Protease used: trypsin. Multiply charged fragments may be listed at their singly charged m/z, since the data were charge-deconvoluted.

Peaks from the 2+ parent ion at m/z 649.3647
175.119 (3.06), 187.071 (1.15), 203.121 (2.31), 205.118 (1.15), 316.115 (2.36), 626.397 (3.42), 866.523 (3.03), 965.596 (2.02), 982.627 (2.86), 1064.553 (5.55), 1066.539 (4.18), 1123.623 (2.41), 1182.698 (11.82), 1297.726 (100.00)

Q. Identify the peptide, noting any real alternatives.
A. DAEVTRPLLQR
How sure: 0.99
Other candidates: nothing close

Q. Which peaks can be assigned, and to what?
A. 175.12 y1 | 187.07 b2 | 316.12 b3 | 626.40 y5 | 866.52 y7-NH3 | 965.60 y8-NH3 | 982.63 y8 | 1123.62 b10 | 1182.70 y10 | 1297.73 precursor